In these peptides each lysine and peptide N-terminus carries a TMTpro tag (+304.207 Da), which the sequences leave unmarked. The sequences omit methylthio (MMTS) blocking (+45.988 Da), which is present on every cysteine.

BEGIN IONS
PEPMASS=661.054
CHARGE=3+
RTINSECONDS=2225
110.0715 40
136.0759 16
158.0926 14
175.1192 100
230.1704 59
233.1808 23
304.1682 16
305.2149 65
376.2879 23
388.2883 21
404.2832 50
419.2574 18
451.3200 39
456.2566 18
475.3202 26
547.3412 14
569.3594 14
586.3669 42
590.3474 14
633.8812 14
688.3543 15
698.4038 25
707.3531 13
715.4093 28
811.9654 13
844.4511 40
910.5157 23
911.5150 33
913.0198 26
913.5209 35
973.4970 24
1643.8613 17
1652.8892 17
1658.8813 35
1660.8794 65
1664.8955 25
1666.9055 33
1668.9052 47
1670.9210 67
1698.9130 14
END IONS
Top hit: VATKEEELNAIR, 99%
Mods: only the fixed ones
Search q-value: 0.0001
Source protein: Kinectin (KTN1, Q86UP2)
Protein positions: 758-769
Specificity: one end was not made by the enzyme
Peak assignments: {"y1-NH3": 158.0926, "y1": 175.1192, "tag ion": 305.2149, "a1": 376.2879, "b1": 404.2832, "y4-NH3": 456.2566, "b2": 475.3202, "b5++": 569.3594, "y5": 586.3669, "b6++": 633.8812, "b7++": 698.4038, "y6": 715.4093, "b9++": 811.9654, "y7": 844.4511, "y8": 973.4970}

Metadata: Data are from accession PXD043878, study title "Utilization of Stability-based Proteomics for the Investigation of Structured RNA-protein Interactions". The specimen is from Homo sapiens. Experimental condition: strain: LNCaP; material: nuclear lysate. The protease here was trypsin. MS instrument: Orbitrap Exploris 480 | fragmentation: HCD.